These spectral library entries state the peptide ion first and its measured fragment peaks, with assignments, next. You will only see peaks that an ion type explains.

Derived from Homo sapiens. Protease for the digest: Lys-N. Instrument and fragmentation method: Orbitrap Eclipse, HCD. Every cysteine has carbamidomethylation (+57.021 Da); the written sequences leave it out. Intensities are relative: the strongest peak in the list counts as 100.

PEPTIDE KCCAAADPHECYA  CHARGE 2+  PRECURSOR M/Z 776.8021
133.0428 16 imm. C(cam)
136.0754 13 imm. Y
207.1240 13 internal PH-CO
235.1184 100 internal PH
253.1176 19 y2
267.1071 10 internal HE
271.1205 11 b2-H2O
272.0688 9 internal EC-H2O
272.1052 16 b2-NH3
289.1324 30 b2
290.0802 19 internal EC
296.1053 21 internal CY-CO
303.1104 9 internal CAA
321.0674 17 internal CC
324.0990 14 internal CY
364.1607 47 internal PHE
392.1045 29 internal CCA
413.1476 17 y3
449.1613 13 b3
463.1406 21 internal CCAA
506.2086 36 b9^2
520.1996 15 b4
524.1901 55 internal PHEC
542.1888 10 y4
563.2403 9 a5
570.7294 38 b10^2
591.2380 21 b5
650.7454 38 b11^2
662.2733 26 b6
679.2463 48 y5
687.2552 52 internal PHECY
732.2745 9 b12^2
758.2903 25 y6-H2O
760.2765 24 b7-NH3
962.3642 11 y8
1011.4075 30 b9
1033.4021 18 y9
1104.4288 19 y10
1140.4603 22 b10
1264.4708 24 y11
1424.4933 21 y12
How sure: confident

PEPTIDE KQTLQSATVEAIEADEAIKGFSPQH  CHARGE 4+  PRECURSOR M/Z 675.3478
120.0803 42 b2-H2O^2
156.0765 100 y1
173.1287 24 internal TV-CO
201.0867 18 internal EA
201.1233 20 internal TV
381.1871 35 y3
420.7331 32 b8-H2O^2
429.7368 22 b8^2
468.2225 19 y4
599.3438 22 b5
650.3214 52 y12^2
668.3738 19 b6-H2O
672.3060 65 y6
686.3726 20 b6
705.8380 25 y13-H2O^2
706.3279 21 y13-NH3^2
714.8362 76 y13^2
726.8899 19 b14-H2O^2
727.3906 21 b14-NH3^2
757.4113 32 b7
771.3799 58 y14^2
800.4008 50 y7
806.8943 46 y15^2
840.4560 58 b8-H2O
841.4445 32 b8-NH3
858.4694 49 b8
862.4219 24 y16-H2O^2
871.4269 22 y16^2
913.4897 22 y8
957.5297 27 b9
1299.6422 25 y12
How sure: confident